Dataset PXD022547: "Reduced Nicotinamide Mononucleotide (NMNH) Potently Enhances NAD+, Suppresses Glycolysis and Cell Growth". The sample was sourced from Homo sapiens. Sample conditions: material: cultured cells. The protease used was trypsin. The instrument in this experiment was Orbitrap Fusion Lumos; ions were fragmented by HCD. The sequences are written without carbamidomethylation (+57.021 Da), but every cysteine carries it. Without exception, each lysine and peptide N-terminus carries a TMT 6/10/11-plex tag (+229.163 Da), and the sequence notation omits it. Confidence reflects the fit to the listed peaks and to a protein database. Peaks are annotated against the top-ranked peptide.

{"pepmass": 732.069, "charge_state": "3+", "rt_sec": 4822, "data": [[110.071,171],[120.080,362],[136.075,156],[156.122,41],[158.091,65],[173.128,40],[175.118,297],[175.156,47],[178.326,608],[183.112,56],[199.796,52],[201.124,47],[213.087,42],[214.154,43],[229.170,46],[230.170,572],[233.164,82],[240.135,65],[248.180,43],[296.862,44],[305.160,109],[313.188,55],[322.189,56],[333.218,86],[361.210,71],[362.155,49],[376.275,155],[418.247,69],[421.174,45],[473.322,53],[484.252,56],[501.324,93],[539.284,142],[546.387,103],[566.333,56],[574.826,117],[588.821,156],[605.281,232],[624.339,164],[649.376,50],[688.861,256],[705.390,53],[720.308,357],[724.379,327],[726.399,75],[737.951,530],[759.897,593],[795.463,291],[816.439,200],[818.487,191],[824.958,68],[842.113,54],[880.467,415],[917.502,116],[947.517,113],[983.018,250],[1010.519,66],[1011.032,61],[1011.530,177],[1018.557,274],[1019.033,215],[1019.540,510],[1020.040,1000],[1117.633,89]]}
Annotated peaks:
ion	m/z
F immonium	120.080
y1-NH3	158.091
y1	175.118
intact tag	230.170
y2-NH3	305.160
internal-AIQ	313.188
y2	322.189
a1	333.218
b1	361.210
y3-NH3	418.247
b5++	539.284
b6++	588.821
b3	605.281
b7++	624.339
b8++	688.861
b4	720.308
b9++	724.379
precursor-NH3+++	726.399
y11++	737.951
b10++	759.897
y12++	795.463
b11++	816.439
y7	818.487
b12++	880.467
y14++	917.502
y10	1117.633
Ranking:
1. MEDDKVAEAAIQIFR (0.99)
PTMs: only the fixed ones
Theoretical neutral mass: 2193.1869 Da
Matched intensity: 53%
Cleavages seen: 13 of 14
Source protein: Sister chromatid cohesion protein PDS5 homolog A (PDS5A, Q29RF7)
Location: 689-703
Residues whose order the peaks leave open: E2-D3